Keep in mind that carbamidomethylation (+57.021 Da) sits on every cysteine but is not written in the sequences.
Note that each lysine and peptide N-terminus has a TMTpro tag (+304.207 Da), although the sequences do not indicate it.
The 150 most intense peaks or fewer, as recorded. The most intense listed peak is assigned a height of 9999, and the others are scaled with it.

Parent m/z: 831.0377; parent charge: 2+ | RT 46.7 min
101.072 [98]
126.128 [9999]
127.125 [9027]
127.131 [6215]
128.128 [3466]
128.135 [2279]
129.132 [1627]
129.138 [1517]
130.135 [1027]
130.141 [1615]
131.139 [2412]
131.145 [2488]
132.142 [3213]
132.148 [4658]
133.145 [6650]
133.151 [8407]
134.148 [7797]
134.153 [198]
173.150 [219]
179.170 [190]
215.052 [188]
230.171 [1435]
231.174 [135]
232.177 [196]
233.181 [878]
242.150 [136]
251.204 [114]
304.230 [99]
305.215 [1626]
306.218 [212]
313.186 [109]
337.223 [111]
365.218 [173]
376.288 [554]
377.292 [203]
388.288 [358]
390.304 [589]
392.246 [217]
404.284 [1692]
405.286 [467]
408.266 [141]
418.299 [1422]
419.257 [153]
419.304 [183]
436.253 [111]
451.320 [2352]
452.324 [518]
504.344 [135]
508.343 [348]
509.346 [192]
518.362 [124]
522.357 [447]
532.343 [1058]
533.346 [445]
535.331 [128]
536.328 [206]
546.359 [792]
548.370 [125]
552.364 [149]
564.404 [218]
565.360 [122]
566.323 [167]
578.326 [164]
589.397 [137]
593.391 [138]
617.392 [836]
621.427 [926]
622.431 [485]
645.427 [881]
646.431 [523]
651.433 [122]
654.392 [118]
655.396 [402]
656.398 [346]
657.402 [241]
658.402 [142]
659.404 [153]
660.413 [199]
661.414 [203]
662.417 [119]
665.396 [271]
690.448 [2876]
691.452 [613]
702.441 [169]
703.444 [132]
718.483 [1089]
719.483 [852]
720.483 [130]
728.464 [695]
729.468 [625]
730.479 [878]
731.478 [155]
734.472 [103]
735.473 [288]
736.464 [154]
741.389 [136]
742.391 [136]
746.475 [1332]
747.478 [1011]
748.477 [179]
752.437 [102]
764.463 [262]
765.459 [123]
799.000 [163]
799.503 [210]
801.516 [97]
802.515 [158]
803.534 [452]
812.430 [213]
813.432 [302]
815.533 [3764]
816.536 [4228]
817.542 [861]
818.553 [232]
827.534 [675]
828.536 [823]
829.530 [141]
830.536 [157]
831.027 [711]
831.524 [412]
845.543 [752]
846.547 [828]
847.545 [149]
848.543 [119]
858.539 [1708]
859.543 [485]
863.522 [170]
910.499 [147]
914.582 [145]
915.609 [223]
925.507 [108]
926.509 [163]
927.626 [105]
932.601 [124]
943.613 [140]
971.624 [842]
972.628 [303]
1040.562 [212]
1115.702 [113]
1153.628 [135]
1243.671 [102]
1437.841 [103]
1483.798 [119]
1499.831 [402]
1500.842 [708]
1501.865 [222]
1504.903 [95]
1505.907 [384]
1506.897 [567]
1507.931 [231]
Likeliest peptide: LQALQIPAAK
Probability: 99%
PTMs: only the fixed ones | Elemental formula: C64[13C]14H135N15[15N]4O19 | Monoisotopic mass: 1660.0533 Da | Mass error: +4.6 ppm | Explained intensity: 68% | Cleavages seen: 9 of 9 | Organism: Homo sapiens | Measured neutral mass: 1660.061 Da | Specificity: one end was not made by the enzyme | Order not fixed by the main ion series: none
Ions assigned: {"101.072": "Q immonium", "126.128": "tag reporter", "127.125": "tag reporter", "127.131": "tag reporter", "128.128": "tag reporter", "128.135": "tag reporter", "129.132": "tag reporter", "129.138": "tag reporter", "130.135": "tag reporter", "130.141": "tag reporter", "131.139": "tag reporter", "131.145": "tag reporter", "132.142": "tag reporter", "132.148": "tag reporter", "133.145": "tag reporter", "133.151": "tag reporter", "134.148": "tag reporter", "134.153": "tag reporter", "305.215": "whole tag", "306.218": "whole tag M+1", "313.186": "int(QAL)", "390.304": "a1+", "418.299": "b1+", "419.304": "b1+ M+1", "451.320": "y1+", "452.324": "y1+ M+1", "504.344": "y2-H2O+", "518.362": "a2+", "522.357": "y2+", "546.359": "b2+", "589.397": "a3+", "593.391": "y3+", "617.392": "b3+", "690.448": "y4+", "691.452": "y4+ M+1", "730.479": "b4+", "731.478": "b4+ M+1", "803.534": "y5+", "858.539": "b5+", "859.543": "b5+ M+1", "971.624": "b6+", "972.628": "b6+ M+1", "1115.702": "y8+"}

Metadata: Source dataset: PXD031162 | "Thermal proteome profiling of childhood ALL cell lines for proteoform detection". Derived from Homo sapiens. Recorded for this sample: material: cells; health: childhood B cell precursor acute lymphoblastic leukemia; extract: soluble protein after heat treatment; fraction: 56. The protease here was trypsin. The peptide ions were fragmented by HCD; the mass spectrometer was Q Exactive HF.